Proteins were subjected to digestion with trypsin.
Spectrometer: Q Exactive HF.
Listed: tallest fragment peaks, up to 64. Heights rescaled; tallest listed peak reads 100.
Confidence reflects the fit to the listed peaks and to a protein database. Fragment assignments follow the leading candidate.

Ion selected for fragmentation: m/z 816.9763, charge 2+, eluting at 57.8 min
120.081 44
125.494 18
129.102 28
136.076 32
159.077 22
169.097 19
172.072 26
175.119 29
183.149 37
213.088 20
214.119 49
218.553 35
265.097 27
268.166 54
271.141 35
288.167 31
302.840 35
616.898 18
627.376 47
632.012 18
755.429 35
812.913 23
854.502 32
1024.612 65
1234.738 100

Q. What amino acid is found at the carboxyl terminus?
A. R, that is, arginine.

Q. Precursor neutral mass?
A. M = (m/z − 1.00728) × 2 = 1631.938 Da.

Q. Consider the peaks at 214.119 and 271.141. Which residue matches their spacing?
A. The residue mass of glycine (G) is 57.021, which matches the gap of 57.022.

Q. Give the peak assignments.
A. 172.072 = int. NG, 175.119 = y1, 214.119 = b2, 268.166 = int. PLG, 271.141 = b3, 627.376 = y5, 755.429 = y6, 854.502 = y7, 1024.612 = y9, 1234.738 = y11

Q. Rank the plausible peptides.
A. VNGQPLGLVQPEILR
Estimated confidence: 99%

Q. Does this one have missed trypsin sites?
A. The peptide contains none.

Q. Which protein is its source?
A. 40S ribosomal protein S16 (Aud_001021, A0A8H3XMW3, Aspergillus udagawae), residues 31 to 45.

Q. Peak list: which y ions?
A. y1, y5, y6, y7, y9 and y11.